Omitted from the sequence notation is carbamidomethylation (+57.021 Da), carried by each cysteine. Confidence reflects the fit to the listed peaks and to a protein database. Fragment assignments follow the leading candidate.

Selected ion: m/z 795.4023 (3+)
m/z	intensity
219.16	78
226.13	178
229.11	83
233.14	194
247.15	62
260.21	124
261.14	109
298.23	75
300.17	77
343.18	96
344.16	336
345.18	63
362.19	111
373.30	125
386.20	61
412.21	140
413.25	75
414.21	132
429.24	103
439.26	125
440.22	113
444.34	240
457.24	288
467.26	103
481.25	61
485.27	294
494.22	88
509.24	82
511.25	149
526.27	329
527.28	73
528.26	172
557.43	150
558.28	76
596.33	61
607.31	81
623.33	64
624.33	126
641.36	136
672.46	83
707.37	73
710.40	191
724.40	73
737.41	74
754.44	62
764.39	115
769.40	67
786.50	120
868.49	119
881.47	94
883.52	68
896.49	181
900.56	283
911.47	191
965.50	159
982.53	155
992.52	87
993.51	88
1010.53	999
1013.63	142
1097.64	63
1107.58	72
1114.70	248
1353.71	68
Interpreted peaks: 260.21: y2 +IK, 373.30: y3 +L, 444.34: y4 +A, 557.43: y5 +I, 672.46: y6 +D, 786.50: y7 +N, 900.56: y8 +N, 1013.63: y9 +I, 1114.70: y10 +T, 247.15: b2 +VF, 485.27: b4 +TH, 710.40: b6 +PQ, 896.49: b7 +W, 1010.53: b8 +N, 1107.58: b9 +P, 769.40: y7-NH3, 883.52: y8-NH3, 1097.64: y10-NH3, 229.11: b2-H2O, 467.26: b4-H2O, 992.52: b8-H2O, 993.51: b8-NH3, 1353.71: b11-H2O, 219.16: a2, 457.24: a4, 868.49: a7, 982.53: a8
Likeliest peptide: VFTHPQWNPYTINNDIALIK [high, 99%]
PTMs: none
Theoretical neutral mass: 2383.2325 Da
Precursor error: -19.9 ppm
Share of listed intensity explained: 51%
Bond coverage: 15 of 19
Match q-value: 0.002
Neutral mass: 2383.185 Da

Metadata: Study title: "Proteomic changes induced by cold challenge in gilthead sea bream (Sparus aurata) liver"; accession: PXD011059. Sample organism: Sparus aurata. Experimental condition: material: liver (pool of three fish); time: t2 (end of 4-week cold maintenance at 11 °C); medium: experimental feed formulation; setting: recirculating aquaculture system tanks; extract: urea/thiourea/CHAPS protein extract, filter-aided tryptic digest. Digested with trypsin. Spectra from Q-Tof Ultima. Expect fragment mass errors of up to 0.5 m/z.